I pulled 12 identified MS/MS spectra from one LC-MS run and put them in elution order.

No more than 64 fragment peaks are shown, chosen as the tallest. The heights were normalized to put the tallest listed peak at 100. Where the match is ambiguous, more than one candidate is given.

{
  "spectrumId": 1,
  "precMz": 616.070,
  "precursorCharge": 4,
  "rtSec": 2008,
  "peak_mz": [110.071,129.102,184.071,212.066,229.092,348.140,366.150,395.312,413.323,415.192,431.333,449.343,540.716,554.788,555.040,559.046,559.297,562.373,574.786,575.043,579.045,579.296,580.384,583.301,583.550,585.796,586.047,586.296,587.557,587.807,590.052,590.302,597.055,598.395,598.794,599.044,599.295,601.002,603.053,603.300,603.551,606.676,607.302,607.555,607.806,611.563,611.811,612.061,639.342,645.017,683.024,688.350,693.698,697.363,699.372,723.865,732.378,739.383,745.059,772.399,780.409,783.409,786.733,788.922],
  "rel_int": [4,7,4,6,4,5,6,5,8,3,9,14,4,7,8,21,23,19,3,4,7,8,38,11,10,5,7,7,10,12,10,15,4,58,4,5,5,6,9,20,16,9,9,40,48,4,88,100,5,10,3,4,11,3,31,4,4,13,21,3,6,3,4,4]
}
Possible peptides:
1. NNHYDKILAHSRIRGRDQGPN: 90%
PTMs: none
Matched intensity: 44%
Bond coverage: 8 of 20
Organism: Homo sapiens
Measured neutral mass: 2460.251 Da
Fragment matches:
y(4) 415.192
y(13)++ 732.378
y(14)++ 788.922
y(16)+++ 606.676
y(17)+++ 645.017
y(18)+++ 699.372
y(19)+++ 745.059
y(19)++++ 559.046
y(20)++++ 587.557
b(2) 229.092
b(3) 366.150
b(17)+++ 683.024
y(12)-NH3++ 688.350
y(13)-NH3++ 723.865
y(14)-NH3++ 780.409
b(2)-NH3 212.066
b(3)-H2O 348.140
p-H2O++++ 611.563
p-NH3++++ 611.811
immonium H 110.071
y(19)++++ isotope 559.297
y(20)++++ isotope 587.807
p-NH3++++ isotope 612.061

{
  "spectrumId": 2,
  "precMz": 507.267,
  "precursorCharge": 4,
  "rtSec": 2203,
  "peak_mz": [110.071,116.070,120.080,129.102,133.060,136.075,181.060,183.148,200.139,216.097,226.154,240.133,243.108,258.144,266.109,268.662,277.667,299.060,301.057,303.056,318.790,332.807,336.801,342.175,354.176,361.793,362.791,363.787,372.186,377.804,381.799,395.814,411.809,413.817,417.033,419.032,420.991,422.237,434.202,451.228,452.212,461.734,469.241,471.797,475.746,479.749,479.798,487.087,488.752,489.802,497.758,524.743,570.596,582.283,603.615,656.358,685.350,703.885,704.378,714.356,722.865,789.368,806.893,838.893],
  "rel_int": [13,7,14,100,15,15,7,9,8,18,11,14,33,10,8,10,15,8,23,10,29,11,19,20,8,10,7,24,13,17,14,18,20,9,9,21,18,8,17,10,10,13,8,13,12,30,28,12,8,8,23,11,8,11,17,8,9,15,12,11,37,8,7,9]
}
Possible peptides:
1. EKNPLPSKETIEQEKQAG: 90%
PTMs: none
Matched intensity: 13%
Bond coverage: 5 of 17
Organism: Homo sapiens
Measured neutral mass: 2025.039 Da
Fragment matches:
y(7) 789.368
y(13)++ 722.865
b(2) 258.144
b(3) 372.186
b(4) 469.241
y(13)-NH3++ 714.356
b(2)-H2O 240.133
b(3)-H2O 354.176
b(4)-H2O 451.228
b(4)-NH3 452.212

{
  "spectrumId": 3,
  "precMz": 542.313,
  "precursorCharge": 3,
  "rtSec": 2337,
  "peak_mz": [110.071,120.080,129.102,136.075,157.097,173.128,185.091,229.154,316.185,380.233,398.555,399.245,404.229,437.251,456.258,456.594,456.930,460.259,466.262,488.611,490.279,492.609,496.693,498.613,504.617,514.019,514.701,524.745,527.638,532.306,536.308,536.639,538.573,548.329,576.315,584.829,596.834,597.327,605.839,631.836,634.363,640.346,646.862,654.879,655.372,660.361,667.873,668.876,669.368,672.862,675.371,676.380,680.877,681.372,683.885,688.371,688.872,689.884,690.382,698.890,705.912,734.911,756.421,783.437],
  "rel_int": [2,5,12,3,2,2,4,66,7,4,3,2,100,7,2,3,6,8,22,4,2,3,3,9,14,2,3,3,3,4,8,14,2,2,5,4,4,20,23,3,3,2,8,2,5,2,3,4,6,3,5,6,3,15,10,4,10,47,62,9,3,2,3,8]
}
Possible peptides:
1. RAGTVRRQAVDVSPL: 90%
PTMs: none
Matched intensity: 46%
Bond coverage: 6 of 14
Organism: Homo sapiens
Measured neutral mass: 1623.917 Da
Fragment matches:
y(2) 229.154
y(3) 316.185
y(14)++ 734.911
b(7)++ 399.245
b(10)++ 548.329
b(11)++ 605.839
b(12)++ 655.372
b(13)++ 698.890
b(9)-NH3++ 490.279
b(11)-H2O++ 596.834
b(11)-NH3++ 597.327
b(12)-NH3++ 646.862
b(13)-H2O++ 689.884
b(13)-NH3++ 690.382
p-H2O+++ 536.308
p-NH3+++ 536.639
internal-SP-CO 157.097
internal-SP 185.091

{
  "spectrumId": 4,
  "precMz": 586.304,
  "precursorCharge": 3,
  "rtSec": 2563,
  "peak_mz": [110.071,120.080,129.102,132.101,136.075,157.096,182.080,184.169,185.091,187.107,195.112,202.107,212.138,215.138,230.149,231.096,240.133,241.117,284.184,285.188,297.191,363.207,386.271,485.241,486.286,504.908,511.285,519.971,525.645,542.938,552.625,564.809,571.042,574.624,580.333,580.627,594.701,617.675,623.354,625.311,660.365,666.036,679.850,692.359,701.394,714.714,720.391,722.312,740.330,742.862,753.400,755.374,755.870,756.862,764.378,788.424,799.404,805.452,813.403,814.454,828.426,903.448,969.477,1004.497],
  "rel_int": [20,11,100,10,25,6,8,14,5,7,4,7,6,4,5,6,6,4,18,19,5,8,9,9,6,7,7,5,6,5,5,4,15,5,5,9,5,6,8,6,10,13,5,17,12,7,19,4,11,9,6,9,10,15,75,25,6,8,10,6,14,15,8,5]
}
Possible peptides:
1. TKGRFYTDSNGREIL: 99%
PTMs: none
Matched intensity: 38%
Bond coverage: 8 of 14
Organism: Homo sapiens
Measured neutral mass: 1755.890 Da
Fragment matches:
y(1) 132.101
y(6) 701.394
y(7) 788.424
y(8) 903.448
y(9) 1004.497
y(13)++ 764.378
y(14)++ 828.426
b(2) 230.149
b(6) 753.400
b(8) 969.477
b(8)++ 485.241
b(13)++ 756.862
b(14)++ 813.403
y(13)-H2O++ 755.374
y(13)-NH3++ 755.870
b(2)-H2O 212.138
p-NH3+++ 580.627
immonium F 120.080
immonium Y 136.075

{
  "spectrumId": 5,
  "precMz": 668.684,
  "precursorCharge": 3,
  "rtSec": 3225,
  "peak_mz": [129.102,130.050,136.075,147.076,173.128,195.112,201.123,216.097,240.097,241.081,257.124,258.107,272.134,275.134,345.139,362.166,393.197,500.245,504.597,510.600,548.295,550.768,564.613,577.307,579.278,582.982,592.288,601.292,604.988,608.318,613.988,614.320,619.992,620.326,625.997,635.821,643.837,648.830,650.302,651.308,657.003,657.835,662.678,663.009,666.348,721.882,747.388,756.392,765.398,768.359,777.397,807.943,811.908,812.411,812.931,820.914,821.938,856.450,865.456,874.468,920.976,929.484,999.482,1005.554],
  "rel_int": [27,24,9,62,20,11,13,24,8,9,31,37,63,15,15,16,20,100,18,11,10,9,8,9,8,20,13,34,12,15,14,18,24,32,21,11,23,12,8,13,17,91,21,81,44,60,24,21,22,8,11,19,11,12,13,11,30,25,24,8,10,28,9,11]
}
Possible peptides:
1. RDRDLEVDTTLKSLSQQ: 99%
PTMs: none
Matched intensity: 66%
Bond coverage: 11 of 16
Organism: Homo sapiens
Measured neutral mass: 2003.030 Da
Fragment matches:
y(1) 147.076
y(2) 275.134
y(3) 362.166
y(9) 1005.554
b(2) 272.134
b(6)++ 393.197
b(8) 999.482
b(8)++ 500.245
b(9)++ 550.768
b(10)++ 601.292
b(11)++ 657.835
b(12)++ 721.882
b(13)++ 765.398
b(14)++ 821.938
b(15)++ 865.456
b(16)++ 929.484
y(1)-NH3 130.050
y(2)-H2O 257.124
y(2)-NH3 258.107
y(3)-NH3 345.139
b(6)-NH3 768.359
b(10)-H2O++ 592.288
b(11)-H2O++ 648.830
b(13)-H2O++ 756.392
b(14)-H2O++ 812.931
b(15)-H2O++ 856.450
b(16)-NH3++ 920.976
p-H2O+++ 662.678
p-NH3+++ 663.009
internal-SL-CO 173.128
internal-SL 201.123
internal-SQ 216.097

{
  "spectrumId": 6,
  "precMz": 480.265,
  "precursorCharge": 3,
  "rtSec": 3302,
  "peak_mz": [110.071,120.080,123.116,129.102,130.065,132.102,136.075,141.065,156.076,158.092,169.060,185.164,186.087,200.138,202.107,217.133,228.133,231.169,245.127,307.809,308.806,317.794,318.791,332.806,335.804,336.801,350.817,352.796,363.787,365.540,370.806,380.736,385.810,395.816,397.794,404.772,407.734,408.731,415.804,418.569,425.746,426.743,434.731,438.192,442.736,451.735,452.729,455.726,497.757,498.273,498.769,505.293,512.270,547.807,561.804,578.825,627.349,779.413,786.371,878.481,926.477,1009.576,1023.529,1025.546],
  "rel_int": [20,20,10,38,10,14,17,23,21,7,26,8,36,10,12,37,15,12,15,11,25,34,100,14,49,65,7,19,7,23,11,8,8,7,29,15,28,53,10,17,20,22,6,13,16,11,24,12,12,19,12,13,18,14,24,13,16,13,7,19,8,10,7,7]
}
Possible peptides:
1. ANPFGGASHAKGIVL: 90%
PTMs: none
Matched intensity: 17%
Bond coverage: 5 of 14
Organism: Homo sapiens
Measured neutral mass: 1437.773 Da
Fragment matches:
y(1) 132.102
y(2) 231.169
y(11) 1009.576
y(11)++ 505.293
y(12)++ 578.825
y(13)++ 627.349
y(13)+++ 418.569
b(2) 186.087
b(2)-NH3 169.060
a(2) 158.092
immonium H 110.071
immonium F 120.080

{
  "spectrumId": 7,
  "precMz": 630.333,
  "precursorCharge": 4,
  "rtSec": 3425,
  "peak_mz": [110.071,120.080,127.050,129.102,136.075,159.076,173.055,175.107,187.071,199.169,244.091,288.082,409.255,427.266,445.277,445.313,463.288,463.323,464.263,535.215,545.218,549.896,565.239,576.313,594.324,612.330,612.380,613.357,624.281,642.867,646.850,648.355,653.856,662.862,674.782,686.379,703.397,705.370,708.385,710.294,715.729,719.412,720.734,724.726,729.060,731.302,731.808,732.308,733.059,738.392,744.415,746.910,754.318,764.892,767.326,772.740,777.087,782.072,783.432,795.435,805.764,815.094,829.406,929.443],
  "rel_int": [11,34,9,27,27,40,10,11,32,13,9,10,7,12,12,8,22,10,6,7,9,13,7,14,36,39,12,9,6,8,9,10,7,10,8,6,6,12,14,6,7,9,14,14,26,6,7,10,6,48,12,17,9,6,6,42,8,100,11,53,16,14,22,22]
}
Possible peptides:
1. GDDAPRAVFPSIVGRPRHQGVMVG: 90%
PTMs: none
Matched intensity: 37%
Bond coverage: 11 of 23
Measured neutral mass: 2517.303 Da
Fragment matches:
y(2) 175.107
y(12)++ 646.850
y(13)++ 703.397
y(14)++ 746.910
y(15)++ 795.435
y(20)+++ 720.734
y(21)+++ 744.415
b(2) 173.055
b(3) 288.082
b(9) 929.443
b(20)+++ 705.370
b(21)+++ 738.392
b(22)+++ 782.072
b(23)+++ 815.094
immonium H 110.071
immonium F 120.080

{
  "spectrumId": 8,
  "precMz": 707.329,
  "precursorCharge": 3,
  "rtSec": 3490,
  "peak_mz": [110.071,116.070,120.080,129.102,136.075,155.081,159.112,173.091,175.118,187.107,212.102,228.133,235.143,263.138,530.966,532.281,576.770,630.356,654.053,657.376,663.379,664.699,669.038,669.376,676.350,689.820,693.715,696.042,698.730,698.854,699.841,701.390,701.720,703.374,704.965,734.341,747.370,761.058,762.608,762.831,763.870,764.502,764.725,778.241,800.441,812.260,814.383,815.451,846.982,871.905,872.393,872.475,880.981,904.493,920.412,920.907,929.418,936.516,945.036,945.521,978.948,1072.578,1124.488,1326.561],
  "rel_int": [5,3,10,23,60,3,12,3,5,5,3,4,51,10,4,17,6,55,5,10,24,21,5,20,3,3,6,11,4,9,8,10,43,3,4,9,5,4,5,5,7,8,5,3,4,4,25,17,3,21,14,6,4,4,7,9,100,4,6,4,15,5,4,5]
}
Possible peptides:
1. YVDDTQFVRFDSDAASQR: 99%
PTMs: none
Matched intensity: 43%
Bond coverage: 9 of 17
Organism: Homo sapiens
Measured neutral mass: 2118.965 Da
Fragment matches:
y(1) 175.118
y(5) 532.281
y(7) 734.341
y(10)++ 576.770
y(12)++ 699.841
y(13)++ 763.870
y(15)++ 871.905
y(16)++ 929.418
y(17)++ 978.948
b(2) 263.138
y(16)-H2O++ 920.412
y(16)-NH3++ 920.907
a(2) 235.143
immonium F 120.080
immonium Y 136.075

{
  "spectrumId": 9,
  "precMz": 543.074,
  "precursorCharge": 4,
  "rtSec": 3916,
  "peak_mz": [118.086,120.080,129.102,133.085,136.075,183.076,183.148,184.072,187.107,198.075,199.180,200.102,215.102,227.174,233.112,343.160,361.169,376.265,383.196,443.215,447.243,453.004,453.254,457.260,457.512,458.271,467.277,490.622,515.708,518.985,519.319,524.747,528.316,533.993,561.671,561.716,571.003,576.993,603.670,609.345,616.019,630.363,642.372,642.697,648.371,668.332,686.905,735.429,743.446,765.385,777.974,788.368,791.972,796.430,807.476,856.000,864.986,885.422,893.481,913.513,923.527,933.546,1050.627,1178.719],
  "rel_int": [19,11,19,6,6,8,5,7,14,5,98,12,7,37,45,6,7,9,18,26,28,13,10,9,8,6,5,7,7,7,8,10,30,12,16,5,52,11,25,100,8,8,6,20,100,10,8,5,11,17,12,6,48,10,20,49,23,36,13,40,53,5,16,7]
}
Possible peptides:
1. ILPPTRPTDKPLRLPLQDV: 90%
PTMs: none
Matched intensity: 33%
Bond coverage: 8 of 18
Measured neutral mass: 2168.267 Da
Fragment matches:
y(1) 118.086
y(2) 233.112
y(3) 361.169
y(9) 1050.627
y(10) 1178.719
y(16)++ 923.527
y(16)+++ 616.019
y(17)+++ 648.371
b(2) 227.174
b(13)++ 743.446
y(2)-H2O 215.102
y(3)-H2O 343.160
a(2) 199.180
internal-PTRPTD 668.332

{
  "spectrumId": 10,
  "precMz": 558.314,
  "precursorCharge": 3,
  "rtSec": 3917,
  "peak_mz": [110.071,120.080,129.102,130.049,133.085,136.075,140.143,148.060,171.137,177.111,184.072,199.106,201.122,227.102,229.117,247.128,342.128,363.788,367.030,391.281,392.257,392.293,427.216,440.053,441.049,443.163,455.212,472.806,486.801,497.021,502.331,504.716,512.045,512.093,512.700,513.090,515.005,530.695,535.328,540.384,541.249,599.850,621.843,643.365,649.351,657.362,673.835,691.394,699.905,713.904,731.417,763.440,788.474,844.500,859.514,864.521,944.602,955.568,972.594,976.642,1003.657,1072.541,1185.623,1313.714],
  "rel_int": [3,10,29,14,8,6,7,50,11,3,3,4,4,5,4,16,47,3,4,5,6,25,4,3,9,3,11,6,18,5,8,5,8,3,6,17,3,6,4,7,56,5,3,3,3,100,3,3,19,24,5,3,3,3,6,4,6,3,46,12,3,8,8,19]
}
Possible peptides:
1. KIGARVYALPEDLVE: 99%
PTMs: none
Matched intensity: 54%
Bond coverage: 8 of 14
Organism: Homo sapiens
Measured neutral mass: 1671.920 Da
Fragment matches:
y(1) 148.060
y(2) 247.128
b(7) 788.474
b(8) 859.514
b(9) 972.594
b(9)++ 486.801
b(10)++ 535.328
b(11)++ 599.850
b(12) 1313.714
b(12)++ 657.362
b(13)++ 713.904
b(14)++ 763.440
y(1)-H2O 130.049
y(2)-H2O 229.117
b(4)-NH3++ 177.111
b(9)-NH3 955.568
a(9) 944.602
internal-PE-CO 199.106
internal-PE 227.102
internal-PED 342.128
internal-LPED 455.212
immonium Y 136.075

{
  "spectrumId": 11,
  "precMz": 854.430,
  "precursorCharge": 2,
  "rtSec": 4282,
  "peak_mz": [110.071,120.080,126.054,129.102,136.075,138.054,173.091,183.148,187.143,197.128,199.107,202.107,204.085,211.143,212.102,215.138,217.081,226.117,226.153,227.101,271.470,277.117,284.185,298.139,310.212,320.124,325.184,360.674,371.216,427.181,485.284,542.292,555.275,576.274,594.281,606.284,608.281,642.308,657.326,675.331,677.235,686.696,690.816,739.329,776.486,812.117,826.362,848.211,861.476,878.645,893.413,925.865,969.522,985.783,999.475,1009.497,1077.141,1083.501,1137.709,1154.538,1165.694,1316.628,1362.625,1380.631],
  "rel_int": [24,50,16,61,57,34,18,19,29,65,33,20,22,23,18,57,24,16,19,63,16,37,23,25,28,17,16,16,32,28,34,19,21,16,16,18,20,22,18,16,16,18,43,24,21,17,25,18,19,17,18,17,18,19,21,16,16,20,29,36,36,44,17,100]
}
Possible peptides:
1. LTIPEAEKSPLM(ox)SEF: 90%
PTMs: oxidation on M12
Matched intensity: 41%
Bond coverage: 6 of 14
Organism: Homo sapiens
Measured neutral mass: 1706.845 Da
Fragment matches:
y(6) 739.329
y(7) 826.362
y(9) 1083.501
y(10) 1154.538
y(12) 1380.631
y(12)++ 690.816
b(2) 215.138
b(9) 969.522
y(2)-H2O 277.117
y(6)-CH4SO 675.331
y(12)-CH4SO 1316.628
y(12)-H2O 1362.625
b(2)-H2O 197.128
b(3)-H2O 310.212
a(2) 187.143
internal-PEA 298.139
internal-PEAE 427.181
internal-PEAEK 555.275
internal-PEAEKS 642.308
immonium F 120.080

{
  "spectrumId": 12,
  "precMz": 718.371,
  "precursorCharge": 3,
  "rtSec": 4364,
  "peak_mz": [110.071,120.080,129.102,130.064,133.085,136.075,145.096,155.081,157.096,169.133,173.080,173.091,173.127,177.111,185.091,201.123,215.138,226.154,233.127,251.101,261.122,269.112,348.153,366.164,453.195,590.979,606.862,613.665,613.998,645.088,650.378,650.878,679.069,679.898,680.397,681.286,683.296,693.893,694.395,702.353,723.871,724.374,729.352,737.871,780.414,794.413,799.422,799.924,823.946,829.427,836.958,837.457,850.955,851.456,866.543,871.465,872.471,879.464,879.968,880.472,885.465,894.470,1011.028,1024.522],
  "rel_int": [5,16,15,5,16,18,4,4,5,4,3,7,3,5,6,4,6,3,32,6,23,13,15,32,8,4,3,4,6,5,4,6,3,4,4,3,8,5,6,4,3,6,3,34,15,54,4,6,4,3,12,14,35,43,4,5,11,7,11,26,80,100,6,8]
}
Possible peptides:
1. TANDSGPRRYTIAALLSPYS: 90%
PTMs: none
Matched intensity: 67%
Bond coverage: 8 of 19
Organism: Homo sapiens
Measured neutral mass: 2152.091 Da
Fragment matches:
y(2) 269.112
y(3) 366.164
y(4) 453.195
b(2) 173.091
b(13)++ 702.353
b(14)++ 737.871
b(15)++ 794.413
b(16)++ 850.955
b(17)++ 894.470
b(19)++ 1024.522
y(2)-H2O 251.101
y(3)-H2O 348.153
y(15)-H2O++ 823.946
b(2)-H2O 155.081
b(14)-NH3++ 729.352
b(17)-H2O++ 885.465
a(2) 145.096
internal-SP-CO 157.096
internal-LS-CO 173.127
internal-SP 185.091
internal-LS 201.123
internal-TI 215.138
internal-PY-CO 233.127
internal-PY 261.122
immonium Y 136.075
b(16)++ isotope 851.456

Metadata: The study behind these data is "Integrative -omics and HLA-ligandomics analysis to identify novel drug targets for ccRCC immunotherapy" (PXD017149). Sample source (organism): Homo sapiens. HLA class I (W6/32) and class II (Tü39, L243) peptide complexes immunoaffinity purified from tissue; peptides analysed by reversed-phase nanoLC-MS/MS on LTQ Orbitrap, five technical replicates per sample; Proteome Discoverer search, unspecific cleavage, 5% FDR. Experimental condition: material: tumor tissue; clinical group: clear cell renal cell carcinoma; extract: HLA class II peptides (Tü39 and L243 immunoprecipitation). The experiment did not involve protease digestion of the sample. Data were collected with HCD fragmentation on LTQ Orbitrap.